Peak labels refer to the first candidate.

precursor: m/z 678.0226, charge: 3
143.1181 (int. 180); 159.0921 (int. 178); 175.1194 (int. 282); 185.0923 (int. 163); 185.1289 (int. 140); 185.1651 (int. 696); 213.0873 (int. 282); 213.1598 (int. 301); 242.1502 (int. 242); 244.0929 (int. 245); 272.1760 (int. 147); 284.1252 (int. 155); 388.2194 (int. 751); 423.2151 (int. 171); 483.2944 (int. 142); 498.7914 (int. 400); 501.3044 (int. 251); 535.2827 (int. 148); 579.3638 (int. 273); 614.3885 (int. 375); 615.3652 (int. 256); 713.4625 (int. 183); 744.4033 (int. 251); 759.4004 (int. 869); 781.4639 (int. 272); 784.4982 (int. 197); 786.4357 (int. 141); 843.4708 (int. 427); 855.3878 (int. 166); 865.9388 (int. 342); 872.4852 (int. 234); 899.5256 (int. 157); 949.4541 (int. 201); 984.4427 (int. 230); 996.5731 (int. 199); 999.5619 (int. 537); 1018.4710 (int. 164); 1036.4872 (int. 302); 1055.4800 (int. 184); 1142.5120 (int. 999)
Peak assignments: y(4) (388.2194) | y(10)²⁺ (498.7914) | y(6) (614.3885) | b(10) (1036.4872) | y(5) (501.3044) | y(5)-H2O²⁺ (242.1502) | b(9) (949.4541) | y(10) (996.5731) | y(8) (784.4982) | y(7) (713.4625) | imm. W (159.0921) | b(3) (423.2151) | b(10)-H2O (1018.4710) | y(9) (899.5256) | int PDA (284.1252) | y(5)-H2O (483.2944)
Peptide matches:
* WVHPGDSLGSPDAVLLPGSK, probability 0.90
Modifications: none | Chemical formula: C92H142N24O28 | Theoretical neutral mass: 2031.0425 Da | Mass error: +1.7 ppm | Matched intensity: 34% | Bond coverage: 9 of 19

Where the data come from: Experimental condition: organism: Synechococcus; treatment: cyanophage infection. The digestion used trypsin. Precursors were fragmented using HCD; instrument: Q Exactive.